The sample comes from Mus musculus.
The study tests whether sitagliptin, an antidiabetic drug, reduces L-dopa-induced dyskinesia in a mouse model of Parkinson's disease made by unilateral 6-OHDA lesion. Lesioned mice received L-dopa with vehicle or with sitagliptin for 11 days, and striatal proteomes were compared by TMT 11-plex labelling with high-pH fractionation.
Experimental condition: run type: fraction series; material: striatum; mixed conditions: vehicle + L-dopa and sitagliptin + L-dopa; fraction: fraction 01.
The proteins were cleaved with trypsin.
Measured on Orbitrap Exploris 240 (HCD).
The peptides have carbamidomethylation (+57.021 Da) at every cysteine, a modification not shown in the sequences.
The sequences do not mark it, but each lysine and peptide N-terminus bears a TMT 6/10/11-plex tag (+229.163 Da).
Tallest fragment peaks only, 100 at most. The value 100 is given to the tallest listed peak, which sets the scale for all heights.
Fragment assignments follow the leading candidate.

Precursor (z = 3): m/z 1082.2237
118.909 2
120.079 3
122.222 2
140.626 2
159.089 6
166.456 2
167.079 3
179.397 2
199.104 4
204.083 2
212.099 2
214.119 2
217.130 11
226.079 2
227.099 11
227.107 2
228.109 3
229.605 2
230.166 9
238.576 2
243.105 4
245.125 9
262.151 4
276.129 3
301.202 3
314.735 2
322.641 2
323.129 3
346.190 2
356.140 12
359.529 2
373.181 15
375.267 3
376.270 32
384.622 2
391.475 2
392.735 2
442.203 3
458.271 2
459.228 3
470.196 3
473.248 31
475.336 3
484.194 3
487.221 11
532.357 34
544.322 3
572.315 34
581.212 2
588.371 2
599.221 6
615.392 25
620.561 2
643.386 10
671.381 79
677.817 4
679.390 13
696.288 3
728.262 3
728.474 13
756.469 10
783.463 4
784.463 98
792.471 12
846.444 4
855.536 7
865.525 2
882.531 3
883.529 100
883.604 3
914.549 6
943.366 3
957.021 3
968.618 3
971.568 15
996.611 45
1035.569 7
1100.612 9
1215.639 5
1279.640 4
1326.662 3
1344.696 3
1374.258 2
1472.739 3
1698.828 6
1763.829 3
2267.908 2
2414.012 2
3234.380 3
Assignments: 376.270 (y1) | 475.336 (y2) | 532.357 (y3) | 679.390 (y4) | 792.471 (y5) | 1035.569 (y7) | 1279.640 (y9) | 1472.739 (y24++) | 301.202 (b1) | 473.248 (b3) | 572.315 (b4) | 671.381 (b5) | 784.463 (b6) | 883.529 (b7) | 996.611 (b8) | 615.392 (y4-CH4SO) | 728.474 (y5-CH4SO) | 914.549 (y6-CH4SO) | 971.568 (y7-CH4SO) | 1100.612 (y8-CH4SO) | 1215.639 (y9-CH4SO) | 1698.828 (y13-CH4SO) | 865.525 (b7-H2O) | 544.322 (a4) | 643.386 (a5) | 756.469 (a6) | 855.536 (a7) | 968.618 (a8) | 199.104 (internal PE-CO) | 212.099 (internal NP) | 217.130 (internal PF-CO) | 227.099 (internal PE) | 243.105 (internal QN) | 245.125 (internal PF) | 276.129 (internal FQ) | 356.140 (internal PEE) | 373.181 (internal PFQ) | 484.194 (internal PEEQ) | 487.221 (internal PFQN) | 599.221 (internal PEEQD) | 728.262 (internal PEEQDE) | 120.079 (F immonium) | 159.089 (W immonium) | 230.166 (whole tag)
Proposed peptide: AGDVVLVIPFQNPEEQDEGWLM(+15.99)GVK
Probability correct: 99%
Lower-ranked matches: nothing close
PTMs: oxidation on M22; Explained intensity: 87%; Order not shown by the fragments: G2-D3, P9-Q16, D17-E18, G19-W20